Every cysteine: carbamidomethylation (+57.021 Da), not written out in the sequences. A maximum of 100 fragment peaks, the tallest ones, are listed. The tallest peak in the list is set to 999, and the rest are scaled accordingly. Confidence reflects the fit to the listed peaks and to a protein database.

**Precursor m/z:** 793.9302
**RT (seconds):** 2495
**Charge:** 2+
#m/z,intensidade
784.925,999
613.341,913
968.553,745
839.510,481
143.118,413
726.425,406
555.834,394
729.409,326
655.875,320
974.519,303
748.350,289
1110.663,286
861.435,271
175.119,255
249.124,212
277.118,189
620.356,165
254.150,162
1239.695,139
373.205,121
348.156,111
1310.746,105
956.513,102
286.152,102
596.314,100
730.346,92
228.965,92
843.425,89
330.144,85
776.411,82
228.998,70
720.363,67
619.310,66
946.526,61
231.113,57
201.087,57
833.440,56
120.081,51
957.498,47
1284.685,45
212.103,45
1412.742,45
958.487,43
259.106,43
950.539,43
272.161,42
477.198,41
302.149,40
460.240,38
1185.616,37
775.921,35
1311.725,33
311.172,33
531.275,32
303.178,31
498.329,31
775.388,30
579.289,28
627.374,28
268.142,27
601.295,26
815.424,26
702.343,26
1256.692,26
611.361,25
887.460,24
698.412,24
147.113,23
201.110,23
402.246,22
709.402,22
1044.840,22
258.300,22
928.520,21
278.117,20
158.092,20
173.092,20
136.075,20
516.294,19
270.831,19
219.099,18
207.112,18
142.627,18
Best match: EFAEK[+14.0157]ELLPNVQR
Match confidence: probable
Not ruled out: n/a
PTMs: methylation on K5; Formula: C71H115N19O22; Error: -0.4 ppm; Bonds covered: 12 of 12; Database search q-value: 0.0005; Measured neutral mass: 1585.846 Da; Residues the ladder does not order: none
Interpreted peaks: 120.081 is immonium F | 158.092 is y1-NH3 | 173.092 is int AE-CO | 175.119 is y1 | 201.087 is int AE | 212.103 is int PN | 249.124 is a2 | 254.150 is int EK[+14.0157]-H2O | 259.106 is b2-H2O | 272.161 is int EK[+14.0157] | 277.118 is b2 | 286.152 is y2-NH3 | 303.178 is y2 | 311.172 is int PNV | 330.144 is b3-H2O | 348.156 is b3 | 402.246 is y3 | 477.198 is b4 | 498.329 is int K[+14.0157]ELL | 516.294 is y4 | 555.834 is y9++ | 596.314 is y5-NH3 | 601.295 is b5-H2O | 613.341 is y5 | 619.310 is b5 | 620.356 is y10++ | 655.875 is y11++ | 709.402 is y6-NH3 | 726.425 is y6 | 729.409 is y12++ | 730.346 is b6-H2O | 748.350 is b6 | 784.925 is parent-H2O++ | 833.440 is a7 | 839.510 is y7 | 843.425 is b7-H2O | 861.435 is b7 | 946.526 is a8 | 950.539 is y8-H2O | 956.513 is b8-H2O | 957.498 is b8-NH3 | 968.553 is y8 | 974.519 is b8 | 1110.663 is y9 | 1185.616 is b10 | 1239.695 is y10 | 1256.692 is a11 | 1284.685 is b11 | 1310.746 is y11 | 1412.742 is b12

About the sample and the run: The sample: organism: Metallosphaera javensis; material: whole cells; treatment: none (host monoculture). Peptides were produced with trypsin as the protease. Spectra from Orbitrap Exploris 480, fragmentation method HCD.